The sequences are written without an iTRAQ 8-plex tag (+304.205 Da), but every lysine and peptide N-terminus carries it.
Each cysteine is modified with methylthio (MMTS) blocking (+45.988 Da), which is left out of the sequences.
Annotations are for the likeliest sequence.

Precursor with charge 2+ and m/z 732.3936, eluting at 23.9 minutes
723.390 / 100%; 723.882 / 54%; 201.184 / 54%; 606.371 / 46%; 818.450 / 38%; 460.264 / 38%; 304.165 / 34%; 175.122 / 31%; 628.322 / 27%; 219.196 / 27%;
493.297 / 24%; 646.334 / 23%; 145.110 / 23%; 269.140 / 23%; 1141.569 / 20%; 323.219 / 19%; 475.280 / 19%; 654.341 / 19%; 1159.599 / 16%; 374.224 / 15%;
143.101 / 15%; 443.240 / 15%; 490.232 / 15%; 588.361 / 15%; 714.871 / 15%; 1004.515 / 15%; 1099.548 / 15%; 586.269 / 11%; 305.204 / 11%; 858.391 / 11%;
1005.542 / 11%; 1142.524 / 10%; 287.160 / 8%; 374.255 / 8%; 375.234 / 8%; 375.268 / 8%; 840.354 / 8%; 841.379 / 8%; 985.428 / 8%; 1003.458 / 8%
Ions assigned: 175.122 y1 | 304.165 y2 | 460.264 y3 | 646.334 y5 | 858.391 y7 | 493.297 b2 | 606.371 b3 | 818.450 b5 | 1004.515 b7 | 443.240 y3-NH3 | 628.322 y5-H2O | 841.379 y7-NH3 | 475.280 b2-H2O | 588.361 b3-H2O | 723.390 precursor-H2O(2+) | 723.882 precursor-NH3(2+)
Suggested sequence: STLPDADRER
P(correct): 99%
Chemical formula: C53[13C]7H102N19[15N]O22
Explained intensity: 57%
Bonds covered: 6 of 9
Protein: Alpha-actinin-4 (ACTN4, O43707)

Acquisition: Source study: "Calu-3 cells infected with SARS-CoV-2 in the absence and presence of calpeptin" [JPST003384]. Sampled organism(s): Homo sapiens. The study examines how the proteome of the human lung adenocarcinoma cell line Calu-3 changes on SARS-CoV-2 infection. Infection was done with and without calpeptin, a cysteine protease inhibitor that acts on the viral protease Mpro and on host cathepsin L and calpain. Each sample was fractionated, apparently by cation exchange, and the fractions were analysed by LC-MS/MS. Sample details: strain: Calu-3; material: cells. enzyme=trypsin. The data come from TripleTOF 5600.